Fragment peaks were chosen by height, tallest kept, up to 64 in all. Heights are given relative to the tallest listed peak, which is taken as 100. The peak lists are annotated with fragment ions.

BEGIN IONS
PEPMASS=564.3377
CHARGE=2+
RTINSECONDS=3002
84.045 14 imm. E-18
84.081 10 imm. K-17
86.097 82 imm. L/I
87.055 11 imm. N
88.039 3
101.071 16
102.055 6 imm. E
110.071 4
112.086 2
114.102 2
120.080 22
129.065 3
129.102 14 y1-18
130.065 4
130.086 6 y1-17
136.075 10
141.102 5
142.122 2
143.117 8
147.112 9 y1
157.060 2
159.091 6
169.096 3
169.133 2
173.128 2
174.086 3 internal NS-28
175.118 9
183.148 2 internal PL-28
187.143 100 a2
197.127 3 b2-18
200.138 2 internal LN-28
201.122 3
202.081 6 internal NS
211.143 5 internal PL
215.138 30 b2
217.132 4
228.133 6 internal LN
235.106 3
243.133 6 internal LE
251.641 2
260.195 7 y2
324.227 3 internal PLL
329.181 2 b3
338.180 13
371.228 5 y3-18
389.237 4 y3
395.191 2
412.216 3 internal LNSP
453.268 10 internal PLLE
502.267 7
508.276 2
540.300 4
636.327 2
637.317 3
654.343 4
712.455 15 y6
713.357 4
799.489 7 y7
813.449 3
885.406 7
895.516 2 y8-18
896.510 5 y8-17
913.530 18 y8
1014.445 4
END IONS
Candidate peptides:
- TLNSPLLEIK	99%
PTMs: none
Elemental formula: C51H90N12O16
Source protein: Iron-sulfur cluster formation ABC transporter ATP-binding subunit (sufC, A0A6B9XU34)
Species: Phaeodactylum tricornutum
Precursor neutral mass: 1126.661 Da
Order taken from the database: T1-L2, P5-L7

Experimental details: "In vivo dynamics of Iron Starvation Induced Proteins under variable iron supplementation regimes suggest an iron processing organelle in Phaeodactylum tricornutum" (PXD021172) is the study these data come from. Sampled organism(s): Phaeodactylum tricornutum. Digestion of the proteins employed trypsin. Measured on Q Exactive Plus.